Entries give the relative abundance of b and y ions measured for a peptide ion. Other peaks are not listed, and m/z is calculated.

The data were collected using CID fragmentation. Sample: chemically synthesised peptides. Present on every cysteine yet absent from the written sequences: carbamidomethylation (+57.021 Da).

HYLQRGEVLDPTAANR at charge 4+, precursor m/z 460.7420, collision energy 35
145.08	1	y2^2
175.12	5	y1
180.60	1	y3^2
207.61	1	b3^2
216.12	4	y4^2
233.46	1	b5^3
252.47	1	b6^3
271.64	10	b4^2
289.16	8	y2
295.48	1	b7^3
301.13	26	b2
315.17	15	y6^2
328.51	2	b8^3
349.69	4	b5^2
360.20	35	y3
366.20	8	b9^3
372.69	3	y7^2
378.20	5	b6^2
404.54	6	b10^3
414.21	4	b3
429.23	8	y8^2
431.24	24	y4
433.57	9	y12^3
436.89	6	b11^3
442.72	35	b7^2
470.58	15	b12^3
476.25	1	y13^3
492.26	54	b8^2
494.26	4	b13^3
517.94	5	b14^3
532.28	5	y5
542.27	55	b4
543.28	13	y10^2
548.80	46	b9^2
568.30	7	y15^3
571.79	1	y11^2
606.31	100	b10^2
629.34	2	y6
654.84	8	b11^2
698.37	1	b5
705.36	11	b12^2
740.88	2	b13^2
744.36	1	y7
776.40	1	b14^2
857.45	1	y8
884.44	1	b7
983.51	1	b8

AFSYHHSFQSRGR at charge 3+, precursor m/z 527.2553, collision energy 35
175.12	3	y1
219.11	6	b2
232.14	2	y2
238.14	1	y4^2
302.17	1	y5^2
303.64	2	b5^2
306.14	3	b3
372.17	1	b6^2
375.70	2	y6^2
388.24	4	y3
419.22	8	y7^2
469.21	7	b4
475.27	4	y4
487.75	39	y8^2
489.22	5	b8^2
553.25	2	b9^2
556.28	34	y9^2
603.33	2	y5
606.27	4	b5
637.81	27	y10^2
674.81	6	b11^2
681.33	100	y11^2
703.32	3	b12^2
743.33	2	b6
750.40	1	y6
754.86	5	y12^2
830.36	1	b7
837.43	1	y7
974.49	1	y8
977.43	1	b8
1105.48	1	b9
1192.52	1	b10
1348.62	1	b11

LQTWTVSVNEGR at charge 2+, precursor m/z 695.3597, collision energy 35
232.14	4	y2
242.15	20	b2
343.20	14	b3
361.18	4	y3
380.70	1	y7^2
431.22	1	y8^2
475.23	36	y4
529.28	7	b4
574.29	19	y5
574.79	19	y10^2
630.32	13	b5
638.82	4	y11^2
661.33	100	y6
729.39	24	b6
760.39	40	y7
816.43	3	b7
861.44	63	y8
915.49	5	b8
1029.54	3	b9
1047.52	41	y9
1148.57	98	y10
1158.58	4	b10
1215.60	2	b11

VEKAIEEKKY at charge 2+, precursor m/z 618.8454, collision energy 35
182.08	1	y1
229.12	6	b2
310.18	22	y2
357.21	9	b3
400.21	1	b7^2
428.25	21	b4
438.27	25	y3
440.74	1	y7^2
464.26	1	b8^2
504.79	78	y8^2
528.31	100	b9^2
541.33	18	b5
567.31	17	y4
569.31	18	y9^2
670.38	15	b6
696.36	23	y5
799.42	23	b7
809.44	27	y6
880.48	38	y7
927.51	41	b8
1008.57	15	y8
1055.61	2	b9
1137.61	1	y9

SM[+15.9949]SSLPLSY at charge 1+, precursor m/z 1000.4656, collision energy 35
322.11	1	b3
382.20	1	y3
409.14	1	b4
479.25	100	y4
522.22	7	b5
592.33	7	y5
619.28	2	b6
679.37	2	y6
732.36	16	b7
766.40	4	y7
819.39	28	b8
913.43	1	y8

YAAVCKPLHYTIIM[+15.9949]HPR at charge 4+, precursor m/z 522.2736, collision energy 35
175.12	1	y1
186.09	1	y4^3
205.12	1	y3^2
235.11	7	b2
261.48	1	y6^3
272.17	3	y2
278.64	1	y4^2
295.17	1	y7^3
306.14	4	b3
335.18	1	y5^2
347.17	1	b6^2
347.52	1	b9^3
349.52	1	y8^3
391.72	1	y6^2
395.21	1	y9^3
395.70	1	b7^2
405.21	1	b4
409.23	3	y3
432.90	1	y10^3
435.55	1	b11^3
442.24	2	y7^2
452.24	1	b8^2
465.25	3	y11^3
473.25	1	b12^3
507.95	3	y12^3
510.94	1	b13^3
523.78	1	y8^2
556.27	4	y4
559.95	1	b14^3
561.29	21	y13^3
565.24	1	b5
592.31	3	y9^2
594.32	20	y14^3
602.30	1	b10^2
605.64	3	b15^3
618.00	100	y15^3
641.67	23	y16^3
648.85	1	y10^2
652.83	1	b11^2
669.35	4	y5
693.34	1	b6
697.37	4	y11^2
709.37	3	b12^2
761.42	2	y12^2
765.91	2	b13^2
782.43	2	y6
839.43	1	b14^2
841.44	4	y13^2
883.48	2	y7
890.97	1	y14^2
903.48	1	b8
907.96	1	b15^2
926.49	1	y15^2
956.48	1	b16^2
1040.53	1	b9
1046.55	1	y8
1183.60	1	y9
1296.69	1	y10
1304.65	1	b11
1393.74	1	y11
1417.73	1	b12

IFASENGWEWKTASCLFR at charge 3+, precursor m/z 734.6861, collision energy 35
261.16	67	b2
298.15	4	y4^2
322.19	2	y2
332.20	21	b3
377.19	2	y6^2
419.23	6	b4
435.27	7	y3
491.76	21	y8^2
548.27	9	b5
584.80	26	y9^2
595.30	16	y4
649.32	22	y10^2
662.31	11	b6
682.33	56	y5
719.34	3	b7
725.34	59	b12^2
742.36	6	y11^2
753.37	18	y6
760.86	17	b13^2
770.87	47	y12^2
804.38	5	b14^2
827.89	100	y13^2
854.42	29	y7
884.39	8	b15^2
892.41	82	y14^2
905.42	7	b8
982.51	5	y8
1014.47	12	b17^2
1034.46	7	b9
1168.59	2	y9
1220.54	8	b10
1297.64	2	y10
1348.63	2	b11
1449.68	1	b12
1607.75	1	b14
1767.78	1	b15

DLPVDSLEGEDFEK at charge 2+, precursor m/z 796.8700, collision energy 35
229.12	1	b2
276.16	1	y2
326.17	1	b3
423.22	2	y3
425.24	2	b4
427.18	1	y7^2
483.72	1	y8^2
527.24	1	y9^2
538.25	8	y4
540.27	1	b5
627.30	2	b6
634.29	1	y11^2
667.29	2	y5
682.81	100	y12^2
724.31	18	y6
739.36	3	y13^2
740.38	6	b7
853.36	13	y7
869.43	9	b8
926.45	1	b9
966.44	4	y8
1053.47	7	y9
1055.49	5	b10
1168.50	9	y10
1170.52	2	b11
1267.57	2	y11
1317.58	2	b12
1364.62	6	y12
1446.63	2	b13

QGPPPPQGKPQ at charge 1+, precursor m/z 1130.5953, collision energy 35
372.22	2	y3
380.19	1	b4
429.25	2	y4
477.25	1	b5
557.30	2	y5
574.30	8	b6
654.36	1	y6
702.36	64	b7
751.41	15	y7
759.38	4	b8
848.46	15	y8
887.47	17	b9
945.52	100	y9
984.53	1	b10
1002.54	4	y10